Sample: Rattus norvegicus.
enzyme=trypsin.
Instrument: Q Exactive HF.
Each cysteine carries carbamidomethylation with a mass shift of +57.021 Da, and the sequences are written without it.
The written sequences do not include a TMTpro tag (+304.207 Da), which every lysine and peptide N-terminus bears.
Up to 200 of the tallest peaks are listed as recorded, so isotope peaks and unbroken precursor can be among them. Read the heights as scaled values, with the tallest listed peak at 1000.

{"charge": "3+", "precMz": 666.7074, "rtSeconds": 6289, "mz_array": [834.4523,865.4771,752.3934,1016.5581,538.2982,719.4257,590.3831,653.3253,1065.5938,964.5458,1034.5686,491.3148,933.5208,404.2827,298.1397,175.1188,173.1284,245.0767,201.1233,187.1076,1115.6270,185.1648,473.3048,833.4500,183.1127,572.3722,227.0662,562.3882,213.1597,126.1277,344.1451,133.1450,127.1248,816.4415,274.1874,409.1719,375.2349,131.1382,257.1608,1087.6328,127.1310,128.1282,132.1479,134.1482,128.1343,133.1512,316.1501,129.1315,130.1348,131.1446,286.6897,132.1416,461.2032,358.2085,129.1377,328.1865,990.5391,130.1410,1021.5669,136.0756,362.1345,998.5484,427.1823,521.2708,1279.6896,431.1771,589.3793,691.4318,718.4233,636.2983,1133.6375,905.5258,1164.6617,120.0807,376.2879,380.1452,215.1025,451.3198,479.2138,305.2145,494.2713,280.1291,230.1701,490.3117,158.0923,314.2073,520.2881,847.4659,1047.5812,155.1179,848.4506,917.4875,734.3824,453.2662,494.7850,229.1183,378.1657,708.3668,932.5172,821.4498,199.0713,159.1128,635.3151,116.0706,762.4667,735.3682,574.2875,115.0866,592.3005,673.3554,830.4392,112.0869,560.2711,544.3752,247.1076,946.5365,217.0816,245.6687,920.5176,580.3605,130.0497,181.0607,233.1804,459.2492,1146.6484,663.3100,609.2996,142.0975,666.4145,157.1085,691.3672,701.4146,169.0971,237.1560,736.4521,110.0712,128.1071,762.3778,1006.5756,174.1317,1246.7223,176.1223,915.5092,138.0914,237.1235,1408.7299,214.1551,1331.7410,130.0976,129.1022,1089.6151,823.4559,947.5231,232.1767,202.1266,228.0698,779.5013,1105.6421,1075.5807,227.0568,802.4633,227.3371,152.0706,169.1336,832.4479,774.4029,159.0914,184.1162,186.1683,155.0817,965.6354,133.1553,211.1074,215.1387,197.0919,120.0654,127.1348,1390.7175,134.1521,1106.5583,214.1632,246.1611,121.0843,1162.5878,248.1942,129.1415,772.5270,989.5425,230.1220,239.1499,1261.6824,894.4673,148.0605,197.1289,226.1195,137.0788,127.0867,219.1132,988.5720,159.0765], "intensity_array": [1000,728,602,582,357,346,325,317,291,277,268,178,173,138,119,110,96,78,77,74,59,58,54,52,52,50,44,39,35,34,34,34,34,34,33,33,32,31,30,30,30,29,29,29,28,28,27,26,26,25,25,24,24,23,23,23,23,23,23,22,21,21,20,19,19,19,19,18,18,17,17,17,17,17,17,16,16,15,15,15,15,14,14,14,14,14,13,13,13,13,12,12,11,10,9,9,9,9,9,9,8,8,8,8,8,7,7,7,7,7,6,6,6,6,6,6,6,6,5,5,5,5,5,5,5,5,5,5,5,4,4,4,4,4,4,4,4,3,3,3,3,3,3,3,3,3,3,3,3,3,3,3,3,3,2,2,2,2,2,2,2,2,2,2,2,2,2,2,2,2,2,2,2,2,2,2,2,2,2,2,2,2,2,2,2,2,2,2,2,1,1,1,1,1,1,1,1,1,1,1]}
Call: VSVEDVTVLVDYTVR
Probability: 99%
PTMs: only the fixed ones
Error: -0.1 ppm
Bond coverage: 14 of 14
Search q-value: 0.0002
Peak labels: 112.09 -> immonium R-NH3 | 126.13 -> reporter | 127.12 -> reporter | 127.13 -> reporter | 127.13 -> reporter | 128.13 -> reporter | 128.13 -> reporter | 129.13 -> reporter | 129.14 -> reporter | 129.14 -> reporter | 130.13 -> reporter | 130.14 -> reporter | 131.14 -> reporter | 131.14 -> reporter | 132.14 -> reporter | 132.15 -> reporter | 133.15 -> reporter | 133.15 -> reporter | 133.16 -> reporter | 134.15 -> reporter | 134.15 -> reporter | 136.08 -> immonium Y | 137.08 -> immonium Y isotope | 157.11 -> y1-H2O | 158.09 -> y1-NH3 | 159.11 -> internal-SV-CO | 169.10 -> internal-SV-H2O | 173.13 -> internal-VT-CO | 174.13 -> internal-VT-CO isotope | 175.12 -> y1 | 176.12 -> y1 isotope | 183.11 -> internal-VT-H2O | 184.12 -> internal-VT-H2O isotope | 185.16 -> internal-VL-CO | 186.17 -> internal-VL-CO isotope | 187.11 -> internal-SV | 201.12 -> internal-VT | 202.13 -> internal-VT isotope | 211.11 -> internal-VE-H2O | 213.16 -> internal-VL | 214.16 -> internal-VL isotope | 215.10 -> internal-DV | 217.08 -> internal-ED-CO | 227.07 -> internal-ED-H2O | 228.07 -> internal-ED-H2O isotope | 229.12 -> internal-VE | 230.12 -> internal-VE isotope | 245.08 -> internal-ED | 257.16 -> y2-NH3 | 274.19 -> y2 | 298.14 -> internal-SVE-H2O | 305.21 -> tag ion | 314.21 -> internal-TVL | 316.15 -> internal-SVE | 328.19 -> internal-LVD | 344.15 -> internal-VED | 358.21 -> y3-NH3 | 362.13 -> internal-DYT-H2O | 375.23 -> y3 | 376.29 -> a1 | 378.17 -> internal-VDY | 380.15 -> internal-DYT | 404.28 -> b1 | 431.18 -> internal-SVED | 473.30 -> b2-H2O | 479.21 -> internal-VDYT | 491.31 -> b2 | 520.29 -> y4-H2O | 521.27 -> y4-NH3 | 538.30 -> y4 | 562.39 -> a3 | 572.37 -> b3-H2O | 590.38 -> b3 | 635.32 -> y5-H2O | 636.30 -> y5-NH3 | 653.33 -> y5 | 691.43 -> a4 | 701.41 -> b4-H2O | 719.43 -> b4 | 734.38 -> y6-H2O | 735.37 -> y6-NH3 | 752.39 -> y6 | 816.44 -> b5-H2O | 834.45 -> b5 | 847.47 -> y7-H2O | 848.45 -> y7-NH3 | 865.48 -> y7 | 905.53 -> a6 | 915.51 -> b6-H2O | 933.52 -> b6 | 946.54 -> y8-H2O | 947.52 -> y8-NH3 | 964.55 -> y8 | 1006.58 -> a7 | 1016.56 -> b7-H2O | 1034.57 -> b7 | 1047.58 -> y9-H2O | 1065.59 -> y9 | 1105.64 -> a8 | 1115.63 -> b8-H2O | 1133.64 -> b8 | 1146.65 -> y10-H2O | 1164.66 -> y10 | 1246.72 -> b9 | 1261.68 -> y11-H2O | 1279.69 -> y11 | 1390.72 -> y12-H2O | 1408.73 -> y12